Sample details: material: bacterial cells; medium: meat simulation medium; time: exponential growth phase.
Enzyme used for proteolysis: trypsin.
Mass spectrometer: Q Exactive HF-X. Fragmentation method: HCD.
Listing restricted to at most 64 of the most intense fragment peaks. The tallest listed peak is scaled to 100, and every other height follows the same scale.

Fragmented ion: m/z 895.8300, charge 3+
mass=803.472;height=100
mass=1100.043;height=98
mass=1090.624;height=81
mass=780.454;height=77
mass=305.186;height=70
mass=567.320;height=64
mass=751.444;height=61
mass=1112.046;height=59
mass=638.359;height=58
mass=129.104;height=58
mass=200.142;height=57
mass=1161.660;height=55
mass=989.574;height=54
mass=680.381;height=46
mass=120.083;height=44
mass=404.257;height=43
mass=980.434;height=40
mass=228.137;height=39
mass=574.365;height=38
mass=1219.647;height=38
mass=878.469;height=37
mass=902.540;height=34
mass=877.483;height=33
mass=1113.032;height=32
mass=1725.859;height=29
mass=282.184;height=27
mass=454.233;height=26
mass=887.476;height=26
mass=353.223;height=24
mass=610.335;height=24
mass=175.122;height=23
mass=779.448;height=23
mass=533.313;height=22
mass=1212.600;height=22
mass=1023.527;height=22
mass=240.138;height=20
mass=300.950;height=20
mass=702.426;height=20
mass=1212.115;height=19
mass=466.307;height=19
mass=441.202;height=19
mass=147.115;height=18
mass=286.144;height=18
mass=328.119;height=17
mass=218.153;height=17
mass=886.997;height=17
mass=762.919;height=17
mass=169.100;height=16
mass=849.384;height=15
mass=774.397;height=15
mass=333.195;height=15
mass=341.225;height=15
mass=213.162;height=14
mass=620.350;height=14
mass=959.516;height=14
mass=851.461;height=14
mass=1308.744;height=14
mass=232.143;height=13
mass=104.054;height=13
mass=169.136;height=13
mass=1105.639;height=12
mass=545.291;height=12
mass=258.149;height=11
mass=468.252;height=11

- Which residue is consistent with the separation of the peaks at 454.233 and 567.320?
  Gap: 113.087 | Match: leucine or isoleucine (L/I) | Residue mass: 113.084

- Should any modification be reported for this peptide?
  No reportable modification.

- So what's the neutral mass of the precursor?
  2684.468 Da, the result of (m/z minus 1.00728) times 3.

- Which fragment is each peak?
  803.47 -> y8+, 1090.62 -> y11+, 305.19 -> y3+, 567.32 -> b6+, 751.44 -> b8+, 638.36 -> b7+, 129.10 -> a2+, 200.14 -> y2-H2O+, 1161.66 -> y12+, 989.57 -> y10+, 120.08 -> Imm-F, 404.26 -> y4+, 574.37 -> y6+, 902.54 -> y9+, 877.48 -> b10-H2O+, 282.18 -> int(PAI), 454.23 -> b5+, 887.48 -> y18-NH3++, 353.22 -> int(PAIA), 702.43 -> y7+, 466.31 -> int(PAIAI), 147.12 -> y1+, 286.14 -> b3+, 218.15 -> y2+, 887.00 -> y18-H2O++, 169.10 -> int(PA), 213.16 -> int(IV), 620.35 -> b7-H2O+, 959.52 -> y20-NH3++, 1308.74 -> y13+, 1105.64 -> b12+, 258.15 -> a3+

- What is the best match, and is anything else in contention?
  VGEPAIAIGSPLGTNFATSVTQGIVSAK
Certainty: firm, 99%